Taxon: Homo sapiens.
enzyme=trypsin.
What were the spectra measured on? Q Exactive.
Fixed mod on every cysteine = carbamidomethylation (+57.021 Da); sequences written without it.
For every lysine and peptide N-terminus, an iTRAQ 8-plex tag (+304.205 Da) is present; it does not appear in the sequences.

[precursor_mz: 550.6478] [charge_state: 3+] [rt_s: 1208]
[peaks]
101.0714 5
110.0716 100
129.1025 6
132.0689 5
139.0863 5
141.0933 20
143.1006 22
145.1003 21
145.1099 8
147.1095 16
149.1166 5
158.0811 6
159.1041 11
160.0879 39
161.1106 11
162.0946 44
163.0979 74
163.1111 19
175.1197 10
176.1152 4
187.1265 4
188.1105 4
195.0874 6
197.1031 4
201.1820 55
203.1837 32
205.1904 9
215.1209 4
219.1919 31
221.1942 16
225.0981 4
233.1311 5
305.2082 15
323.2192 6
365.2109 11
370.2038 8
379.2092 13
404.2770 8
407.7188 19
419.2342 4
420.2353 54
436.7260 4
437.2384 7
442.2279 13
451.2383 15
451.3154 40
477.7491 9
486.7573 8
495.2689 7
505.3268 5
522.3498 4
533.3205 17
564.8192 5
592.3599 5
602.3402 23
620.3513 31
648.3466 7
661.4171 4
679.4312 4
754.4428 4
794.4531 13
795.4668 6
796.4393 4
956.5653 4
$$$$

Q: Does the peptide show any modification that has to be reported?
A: Nope.

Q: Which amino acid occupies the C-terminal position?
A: K (lysine).

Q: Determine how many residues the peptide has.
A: It has 10 residues.

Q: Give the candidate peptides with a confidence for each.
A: DLSHGSAQVK - 99%

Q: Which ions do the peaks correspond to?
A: 101.07 = imm(Q), 110.07 = imm(H), 305.21 = tag ion, 370.20 = b4-H2O++, 379.21 = b4++, 407.72 = b5++, 420.24 = b1, 442.23 = b6-H2O++, 451.24 = b6++, 451.32 = y1, 477.75 = b7-H2O++, 486.76 = b7++, 505.33 = a2, 533.32 = b2, 592.36 = a3, 602.34 = b3-H2O, 620.35 = b3, 661.42 = y3-NH3